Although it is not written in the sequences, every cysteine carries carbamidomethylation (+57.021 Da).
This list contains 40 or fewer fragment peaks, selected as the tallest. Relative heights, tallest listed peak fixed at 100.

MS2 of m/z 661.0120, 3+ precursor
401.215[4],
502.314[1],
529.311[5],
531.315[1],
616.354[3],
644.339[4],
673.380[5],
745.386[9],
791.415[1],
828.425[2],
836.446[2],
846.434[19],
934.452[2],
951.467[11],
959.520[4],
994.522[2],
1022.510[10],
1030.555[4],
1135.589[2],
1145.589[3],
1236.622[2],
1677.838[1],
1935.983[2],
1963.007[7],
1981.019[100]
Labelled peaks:
1981.02 prec
846.43 y7
951.47 b8
1022.51 b9
745.39 y6
529.31 y4
673.38 b6
401.22 y3
959.52 y8
644.34 y5
1030.56 y9
1145.59 y10
616.35 b5
1135.59 b10
828.43 y7-H2O
836.45 b7
934.45 b8-NH3
502.31 b4
Leading candidate: FRVVNGYDAITTDKPER
Estimated confidence: 99%
PTMs: none
Mass error: +3.9 ppm
Explained intensity: 92%
Backbone bonds with an ion: 11 of 16
Protein: Large ribosomal subunit protein uL2 (rplB, A5FMZ7)
Location: 15-31
Neutral mass: 1980.014 Da

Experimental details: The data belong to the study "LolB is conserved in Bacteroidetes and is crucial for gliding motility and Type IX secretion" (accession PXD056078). In terms of species, the sample is from Flavobacterium johnsoniae. The protein sample was treated with trypsin for digestion. Instrument used: timsTOF Pro.